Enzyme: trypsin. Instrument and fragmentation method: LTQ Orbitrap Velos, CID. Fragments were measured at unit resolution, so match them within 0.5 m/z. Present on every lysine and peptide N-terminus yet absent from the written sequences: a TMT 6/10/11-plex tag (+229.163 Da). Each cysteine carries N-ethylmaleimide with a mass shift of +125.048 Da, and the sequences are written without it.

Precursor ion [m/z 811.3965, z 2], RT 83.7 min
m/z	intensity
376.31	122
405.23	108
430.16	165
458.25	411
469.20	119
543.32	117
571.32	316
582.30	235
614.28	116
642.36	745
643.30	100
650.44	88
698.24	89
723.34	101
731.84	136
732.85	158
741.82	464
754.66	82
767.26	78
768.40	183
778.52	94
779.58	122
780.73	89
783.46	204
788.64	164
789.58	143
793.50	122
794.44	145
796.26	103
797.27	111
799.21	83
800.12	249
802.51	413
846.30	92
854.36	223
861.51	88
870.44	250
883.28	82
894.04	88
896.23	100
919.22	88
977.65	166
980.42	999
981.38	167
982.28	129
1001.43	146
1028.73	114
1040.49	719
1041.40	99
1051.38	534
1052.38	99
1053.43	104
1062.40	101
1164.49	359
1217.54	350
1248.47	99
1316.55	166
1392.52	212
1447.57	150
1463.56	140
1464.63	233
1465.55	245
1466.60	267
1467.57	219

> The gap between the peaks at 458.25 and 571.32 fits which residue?
Subtraction gives 113.07, which matches the residue mass of leucine or isoleucine (L/I) (113.08).

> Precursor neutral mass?
By the relation M = (m/z − 1.00728) × 2, M is 1620.778 Da.

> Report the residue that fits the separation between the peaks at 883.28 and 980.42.
Gap 97.14: proline (P), residue mass 97.05.

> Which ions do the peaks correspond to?
405.23 -> y3 +VMR, 883.28 -> y7, 980.42 -> y8 +P, 1051.38 -> y9 +A, 1164.49 -> y10 +L, 458.25 -> b1 +C, 571.32 -> b2 +L, 642.36 -> b3 +A, 870.44 -> b5 +PM, 1001.43 -> b6 +M, 1217.54 -> b8 +SE, 1316.55 -> b9 +V, 1447.57 -> b10 +M, 430.16 -> a1, 543.32 -> a2, 614.28 -> a3, 802.51 -> parent-H2O++, 643.30 -> b3 isotope, 981.38 -> y8 isotope, 1052.38 -> y9 isotope

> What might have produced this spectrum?
1. CLAPMMSEVMR (0.99)

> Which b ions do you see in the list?
b1, b2, b3, b5, b6, b8, b9 and b10.

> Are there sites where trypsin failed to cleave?
No missed cleavages.